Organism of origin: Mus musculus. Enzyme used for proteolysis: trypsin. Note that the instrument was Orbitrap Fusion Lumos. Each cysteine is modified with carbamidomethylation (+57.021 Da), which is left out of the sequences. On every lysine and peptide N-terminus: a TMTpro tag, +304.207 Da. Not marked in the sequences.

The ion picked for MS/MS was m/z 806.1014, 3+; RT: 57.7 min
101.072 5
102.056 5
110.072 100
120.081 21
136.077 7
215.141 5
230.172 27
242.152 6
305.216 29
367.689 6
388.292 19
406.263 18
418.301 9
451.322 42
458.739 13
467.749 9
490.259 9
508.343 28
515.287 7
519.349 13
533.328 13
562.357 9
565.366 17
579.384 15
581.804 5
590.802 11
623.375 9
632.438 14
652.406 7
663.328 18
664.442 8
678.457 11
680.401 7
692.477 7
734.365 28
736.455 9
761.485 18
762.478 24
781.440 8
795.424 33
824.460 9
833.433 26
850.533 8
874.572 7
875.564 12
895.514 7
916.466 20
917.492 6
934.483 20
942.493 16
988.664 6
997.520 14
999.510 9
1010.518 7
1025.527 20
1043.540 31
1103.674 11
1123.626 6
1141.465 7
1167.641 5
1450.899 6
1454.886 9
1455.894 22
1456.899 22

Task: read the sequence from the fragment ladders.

For precursor m/z 806.1014 and charge 3+: neutral mass 2415.282 Da.

Take water plus a proton (19.018) as the start and read the y series from the C-terminus:
y1 451.322: +432.304 = K(+304.21)
y2 565.366: +114.044 = N
y3 664.442: +99.076 = V
y4 824.460: +160.018 = C(+57.02)
y5 895.514: +71.054 = A
y7 1123.626: +228.112 = maybe D + L/I, or E + V, or M + P; order not shown
The last y ion falls 1292.66 short of MH+, which corresponds to residues not identified by this step

We read the b series from the N-terminus, starting from a proton (1.007):
b1 418.301: +417.294 = L/I with the terminal +304.21
b2 533.328: +115.027 = D
b3 680.401: +147.073 = F
b4 795.424: +115.023 = D
b5 942.493: +147.069 = F
b6 1043.540: +101.047 = T

Across the two ladders, b 1043.540 to the complement of y 1123.626: 250.13 = maybe H + L/I; order not shown

These steps get as far as LDFDFT[250.13][228.112]ACVNK, leaving the gaps open. Leu and Ile weigh the same, so both are written L.

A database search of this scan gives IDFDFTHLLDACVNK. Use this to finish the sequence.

HL accounts for the 250.13 gap (calc. 250.143).
LD accounts for the 228.112 gap (calc. 228.111).
Peptide mass: 2415.275 Da (calculated).

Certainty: 0.99
Labelled peaks:
110.072 → Imm-H
120.081 → Imm-F
305.216 → whole tag
418.301 → b1
451.322 → y1
533.328 → b2
565.366 → y2
581.804 → b7-H2O++
590.802 → b7++
652.406 → a3
664.442 → y3
680.401 → b3
795.424 → b4
824.460 → y4
895.514 → y5
942.493 → b5
1010.518 → y6
1025.527 → b6-H2O
1043.540 → b6
1123.626 → y7